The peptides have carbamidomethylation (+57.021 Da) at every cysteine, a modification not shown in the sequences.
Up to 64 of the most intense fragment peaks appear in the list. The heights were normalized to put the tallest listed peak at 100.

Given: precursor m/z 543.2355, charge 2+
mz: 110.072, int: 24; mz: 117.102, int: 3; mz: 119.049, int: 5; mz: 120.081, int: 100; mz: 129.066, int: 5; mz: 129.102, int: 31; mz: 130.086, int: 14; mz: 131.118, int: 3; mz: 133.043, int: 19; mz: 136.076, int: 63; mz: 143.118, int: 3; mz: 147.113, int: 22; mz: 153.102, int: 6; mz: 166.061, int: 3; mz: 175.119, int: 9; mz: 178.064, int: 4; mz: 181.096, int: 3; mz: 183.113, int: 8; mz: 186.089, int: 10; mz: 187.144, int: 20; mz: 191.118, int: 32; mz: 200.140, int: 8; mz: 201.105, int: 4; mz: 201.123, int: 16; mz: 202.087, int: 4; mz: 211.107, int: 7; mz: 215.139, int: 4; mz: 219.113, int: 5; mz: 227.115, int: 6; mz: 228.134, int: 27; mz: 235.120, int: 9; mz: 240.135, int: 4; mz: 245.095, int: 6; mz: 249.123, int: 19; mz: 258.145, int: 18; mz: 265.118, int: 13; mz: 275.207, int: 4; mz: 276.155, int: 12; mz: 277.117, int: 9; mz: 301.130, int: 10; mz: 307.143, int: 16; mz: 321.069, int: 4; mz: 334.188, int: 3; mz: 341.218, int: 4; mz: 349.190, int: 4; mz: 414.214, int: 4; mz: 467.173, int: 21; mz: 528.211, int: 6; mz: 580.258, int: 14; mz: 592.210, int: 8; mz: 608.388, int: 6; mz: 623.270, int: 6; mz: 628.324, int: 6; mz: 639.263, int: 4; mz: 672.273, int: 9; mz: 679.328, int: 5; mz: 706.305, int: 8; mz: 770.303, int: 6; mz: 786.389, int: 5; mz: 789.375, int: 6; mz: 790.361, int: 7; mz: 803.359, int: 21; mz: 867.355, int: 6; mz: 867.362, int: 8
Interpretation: AFPM(ox)TMDEK
Reliability: tentative, 60%
Lower-ranked matches: AFPMTM(ox)DEK [doubtful, 35%]
The site of the modification is ambiguous.
Measured neutral mass: 1084.456 Da
Annotated peaks (top candidate): 147.113 -> y1, 276.155 -> y2, 623.270 -> y5, 770.303 -> y6, 867.362 -> y7, 219.113 -> b2, 129.102 -> y1-H2O, 130.086 -> y1-NH3, 258.145 -> y2-H2O, 706.305 -> y6-CH4SO, 803.359 -> y7-CH4SO, 201.105 -> b2-H2O, 191.118 -> a2, 592.210 -> int(PM(ox)TMD), 120.081 -> imm F

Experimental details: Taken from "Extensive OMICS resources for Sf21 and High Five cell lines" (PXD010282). Species listed for the study: Spodoptera frugiperda and Trichoplusia ni. Conditions of this sample: strain: Sf21; material: cells; extract: tryptic peptides, high pH reversed-phase prefractionated; method: MaxQuant Andromeda peak list, HCD FTMS. The digestion used trypsin. Multiply charged fragments may be listed at their singly charged m/z, since the data were charge-deconvoluted.